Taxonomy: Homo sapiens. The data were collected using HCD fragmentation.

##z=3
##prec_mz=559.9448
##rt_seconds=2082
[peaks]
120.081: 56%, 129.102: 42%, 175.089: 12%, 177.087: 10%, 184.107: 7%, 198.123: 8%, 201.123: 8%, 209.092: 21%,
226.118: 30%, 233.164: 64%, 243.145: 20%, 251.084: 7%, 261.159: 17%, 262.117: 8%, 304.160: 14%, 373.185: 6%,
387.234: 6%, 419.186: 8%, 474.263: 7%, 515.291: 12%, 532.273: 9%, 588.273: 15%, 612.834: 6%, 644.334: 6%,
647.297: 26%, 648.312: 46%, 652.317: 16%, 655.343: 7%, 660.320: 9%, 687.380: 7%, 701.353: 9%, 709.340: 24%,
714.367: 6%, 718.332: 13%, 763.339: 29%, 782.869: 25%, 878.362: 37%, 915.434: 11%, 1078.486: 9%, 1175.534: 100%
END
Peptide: LFNKPSIDDSRPMSA (99%)
Formula: C72H116N20O24S | Theoretical neutral mass: 1676.8192 Da | Error: -3.9 ppm | Bonds covered: 10 of 14 | Species: Homo sapiens | Observed mass: 1676.813 Da | Residues whose order the peaks leave open: S10-M13, S14-A15
Fragment matches: 1175.534 [y(11)], 233.164 [a(2)], 120.081 [immonium F], 648.312 [y(6)], 878.362 [y(8)], 763.339 [y(7)], 782.869 [y(14)++], 709.340 [y(13)++], 243.145 [int NK], 261.159 [b(2)], 652.317 [y(12)++], 588.273 [y(11)++], 177.087 [y(2)], 1078.486 [y(10)], 201.123 [int SI], 262.117 [int FN], 687.380 [b(6)]